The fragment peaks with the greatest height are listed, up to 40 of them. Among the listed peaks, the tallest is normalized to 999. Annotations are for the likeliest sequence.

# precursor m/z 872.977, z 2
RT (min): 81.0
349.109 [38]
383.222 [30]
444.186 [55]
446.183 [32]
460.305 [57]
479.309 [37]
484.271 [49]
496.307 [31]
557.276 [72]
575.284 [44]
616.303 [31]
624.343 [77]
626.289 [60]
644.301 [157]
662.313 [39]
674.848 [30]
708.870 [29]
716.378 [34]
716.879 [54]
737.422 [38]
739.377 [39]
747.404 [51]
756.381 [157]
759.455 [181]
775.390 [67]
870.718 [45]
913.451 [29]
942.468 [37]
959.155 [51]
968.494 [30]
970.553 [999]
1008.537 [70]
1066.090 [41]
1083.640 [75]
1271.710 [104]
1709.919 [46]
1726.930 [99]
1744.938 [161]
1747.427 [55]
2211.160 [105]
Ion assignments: 460.305 (y4), 759.455 (y7), 970.553 (y9), 1083.640 (y10), 1271.710 (y12), 716.378 (y13++), 575.284 (b5), 662.313 (b6), 775.390 (b7), 557.276 (b5-H2O), 644.301 (b6-H2O), 968.494 (b9-H2O), 747.404 (a7), 1744.938 (prec), 716.879 (y13++ 13C)
Match: LSIC[Carbamidomethyl]TSLPNPTTLISK - 90%
Calculated monoisotopic mass: 1743.9441 Da | Backbone bonds with an ion: 7 of 15 | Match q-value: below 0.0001 | Measured neutral mass: 1743.939 Da | Order taken from the database: L1-I3, P8-N9, P10-T12, L13-K16

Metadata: Proteins were cut into peptides with trypsin. Recorded on timsTOF Pro.